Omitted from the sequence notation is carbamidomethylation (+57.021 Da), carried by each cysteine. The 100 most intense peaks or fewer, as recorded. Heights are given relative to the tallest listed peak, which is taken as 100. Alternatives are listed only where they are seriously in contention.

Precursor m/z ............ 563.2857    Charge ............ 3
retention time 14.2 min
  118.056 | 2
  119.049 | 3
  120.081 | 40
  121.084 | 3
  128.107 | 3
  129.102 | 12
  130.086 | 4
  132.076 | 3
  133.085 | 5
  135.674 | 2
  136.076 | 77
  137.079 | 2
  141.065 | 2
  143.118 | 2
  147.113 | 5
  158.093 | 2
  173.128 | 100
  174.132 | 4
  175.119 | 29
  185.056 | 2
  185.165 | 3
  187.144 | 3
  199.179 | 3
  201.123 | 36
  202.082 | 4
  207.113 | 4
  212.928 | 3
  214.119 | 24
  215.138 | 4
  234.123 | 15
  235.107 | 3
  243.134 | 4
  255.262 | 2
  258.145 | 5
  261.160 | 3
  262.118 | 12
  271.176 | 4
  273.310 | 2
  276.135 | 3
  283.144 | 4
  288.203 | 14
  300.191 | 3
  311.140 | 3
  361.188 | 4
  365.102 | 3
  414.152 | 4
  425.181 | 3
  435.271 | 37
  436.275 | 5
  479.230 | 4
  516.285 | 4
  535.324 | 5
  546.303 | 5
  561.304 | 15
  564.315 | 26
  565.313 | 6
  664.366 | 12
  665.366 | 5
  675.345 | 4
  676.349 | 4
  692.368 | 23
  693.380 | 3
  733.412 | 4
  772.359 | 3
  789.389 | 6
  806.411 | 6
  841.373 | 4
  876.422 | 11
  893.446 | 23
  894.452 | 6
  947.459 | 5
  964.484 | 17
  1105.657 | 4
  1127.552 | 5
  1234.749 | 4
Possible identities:
1. SLVNFYASNQEFIR (0.99)
PTMs: none | Formula: C77H114N20O23 | Calculated mass: 1686.8366 Da | Error: -0.8 ppm | Matched intensity: 77% | Cleavages seen: 10 of 13 | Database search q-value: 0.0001 | Protein match: DNA ligase (ligA, O25336) | Protein positions: 545-558 | Species: Helicobacter pylori | Neutral mass: 1686.835 Da | Stretches of unproven order: S1-L2, N4-F5, Q10-E11
Matched peaks: immonium F 120.081; immonium F+i 121.084; immonium Y 136.076; immonium Y+i 137.079; y1-NH3 158.093; a2 173.128; a2+i 174.132; y1 175.119; b2 201.123; int(SN) 202.082; int(YA-CO) 207.113; int(VN) 214.119; int(NF-CO) 234.123; int(YA) 235.107; int(FI) 261.160; int(NF) 262.118; y2-NH3 271.176; int(FY-CO) 283.144; y2 288.203; b3 300.191; int(FY) 311.140; int(VNF) 361.188; int(NFY) 425.181; y3 435.271; y3+i 436.275; y4-H2O 546.303; b5 561.304; y5-NH3 675.345; y5 692.368; y6-NH3 789.389; y6 806.411; y7-NH3 876.422; y7 893.446; y7+i 894.452; y8-NH3 947.459; y8 964.484; y9 1127.552

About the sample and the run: Sample conditions: organism: Helicobacter pylori. Protein cleavage by trypsin.